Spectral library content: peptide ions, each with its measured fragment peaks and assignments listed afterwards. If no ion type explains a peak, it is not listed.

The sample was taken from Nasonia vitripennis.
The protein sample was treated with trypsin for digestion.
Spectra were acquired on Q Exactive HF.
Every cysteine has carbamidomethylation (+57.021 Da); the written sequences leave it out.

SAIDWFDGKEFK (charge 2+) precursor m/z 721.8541
```text
[1171.538,31] (y(9)+)
[1056.506,26] (y(8)+)
[870.437,31] (y(7)+)
[608.341,21] (y(5)+)
[387.187,15] (b(4)+)
[294.180,13] (y(2)+)
[277.154,21] (y(2)-NH3+)
[159.091,40] (W immonium)
[159.076,33] (b(2)+)
[147.113,39] (y(1)+)
[131.081,19] (a(2)+)
[130.086,27] (y(1)-NH3+)
[129.102,100] (y(1)-H2O+)
[120.081,80] (F immonium)
[102.055,20] (E immonium)
```
Match confidence: 99%

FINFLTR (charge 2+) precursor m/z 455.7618
```text
[763.439,3] (y(6)+)
[650.362,50] (y(5)+)
[633.337,6] (y(5)-NH3+)
[536.315,12] (y(4)+)
[389.253,6] (y(3)+)
[375.199,5] (b(3)+)
[276.167,5] (y(2)+)
[262.118,3] (internal-NF)
[261.160,8] (b(2)+)
[259.140,3] (y(2)-NH3+)
[234.123,3] (internal-NF-CO)
[233.165,60] (a(2)+)
[228.134,2] (internal-IN)
[215.138,2] (internal-LT)
[200.138,1] (internal-IN-CO)
[187.144,1] (internal-LT-CO)
[175.119,14] (y(1)+)
[158.092,3] (y(1)-NH3+)
[120.081,75] (F immonium)
[112.087,1] (R-NH3 immonium)
[87.056,2] (N immonium)
[86.097,100] (L/I immonium)
[74.061,1] (T immonium)
```
Match confidence: 99%

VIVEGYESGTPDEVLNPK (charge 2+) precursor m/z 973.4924
```text
[1733.818,11] (y(16)+)
[1634.753,34] (y(15)+)
[1616.753,6] (y(15)-H2O+)
[1505.708,54] (y(14)+)
[1448.667,22] (y(13)+)
[1285.625,54] (y(12)+)
[1268.593,6] (y(12)-NH3+)
[1267.611,16] (y(12)-H2O+)
[1156.584,78] (y(11)+)
[1138.557,5] (y(11)-H2O+)
[1069.549,57] (y(10)+)
[1051.544,4] (y(10)-H2O+)
[1012.523,15] (y(9)+)
[911.481,100] (y(8)+)
[790.392,6] (b(7)+)
[699.402,6] (y(6)+)
[668.320,14] (internal-PDEVLN)
[661.350,11] (b(6)+)
[633.361,6] (a(6)+)
[570.356,6] (y(5)+)
[498.287,11] (b(5)+)
[479.174,5] (internal-EGYE)
[471.290,16] (y(4)+)
[470.296,4] (a(5)+)
[449.201,13] (internal-VEGY)
[441.266,13] (b(4)+)
[441.196,10] (internal-PDEV)
[413.273,5] (a(4)+)
[399.220,6] (internal-IVEG)
[358.208,28] (y(3)+)
[350.132,13] (internal-EGY)
[342.201,5] (internal-IVE)
[342.128,4] (internal-PDE)
[341.183,4] (y(3)-NH3+)
[312.228,26] (b(3)+)
[293.112,10] (internal-YE)
[286.140,22] (internal-VEG)
[244.165,44] (y(2)+)
[229.118,24] (internal-VE)
[226.154,5] (y(2)-H2O+)
[221.092,10] (internal-GY)
[213.159,95] (b(2)+)
[201.123,13] (internal-VE-CO)
[185.164,56] (a(2)+)
[147.112,12] (y(1)+)
[136.075,16] (Y immonium)
```
Match confidence: 99%

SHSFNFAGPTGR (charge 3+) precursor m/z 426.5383
```text
[720.303,19] (b(6)+)
[573.240,27] (b(5)+)
[558.297,15] (y(6)+)
[487.261,70] (y(5)+)
[430.240,24] (y(4)+)
[333.189,13] (y(3)+)
[225.098,23] (b(2)+)
[215.623,15] (y(4)++)
[175.118,41] (y(1)+)
[158.092,7] (y(1)-NH3+)
[120.081,73] (F immonium)
[110.071,100] (H immonium)
```
Match confidence: 99%